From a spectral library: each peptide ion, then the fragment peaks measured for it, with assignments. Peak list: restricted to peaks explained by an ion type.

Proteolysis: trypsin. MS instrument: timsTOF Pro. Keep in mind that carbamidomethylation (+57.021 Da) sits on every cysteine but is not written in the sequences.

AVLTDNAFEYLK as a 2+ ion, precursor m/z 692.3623
1213.607=53.1 <y10>
1195.590=13.8 <y10-H2O>
1100.524=100.0 <y9>
1082.516=4.3 <y9-H2O>
999.473=77.0 <y8>
884.445=36.2 <y7>
770.409=19.8 <y6>
699.370=34.8 <y5>
683.348=8.0 <precursor-H2O^2>
647.835=6.8 <y11-H2O^2>
552.304=19.3 <y4>
541.755=3.9 <y9-H2O^2>
534.288=2.6 <y4-H2O>
440.179=2.7 <internal FEY>
423.257=12.5 <y3>
402.160=4.3 <internal TDNA>
260.195=3.9 <y2>
ID confidence: 0.99

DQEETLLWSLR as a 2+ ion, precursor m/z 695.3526
1146.610=16.3 <y9>
1128.602=5.7 <y9-H2O>
1017.573=37.6 <y8>
999.565=7.1 <y8-H2O>
888.527=63.1 <y7>
870.518=4.9 <y7-H2O>
787.482=48.7 <y6>
716.299=6.1 <b6>
698.299=16.0 <b6-H2O>
674.397=100.0 <y5>
629.334=7.1 <y10-NH3^2>
628.835=5.5 <y10-H2O^2>
585.216=11.6 <b5-H2O>
561.312=93.6 <y4>
502.174=5.8 <b4>
485.152=6.7 <b4-NH3>
375.233=24.8 <y3>
373.133=26.1 <b3>
288.199=5.9 <y2>
ID confidence: 0.99

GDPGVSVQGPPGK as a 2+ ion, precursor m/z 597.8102
1022.562=87.6 <y11>
925.507=50.1 <y10>
868.486=25.7 <y9>
769.418=100.0 <y8>
682.387=25.6 <y7>
583.315=46.1 <y6>
568.307=12.6 <internal PGVSVQ>
566.289=12.5 <y6-NH3>
502.775=4.6 <y11-H2O^2>
455.260=46.6 <y5>
426.194=7.2 <b5>
398.238=30.9 <y4>
341.182=5.9 <internal PGVS>
309.117=7.0 <b4-H2O>
301.183=6.8 <y3>
254.149=6.1 <internal PGV>
242.113=3.7 <a3>
ID confidence: 0.99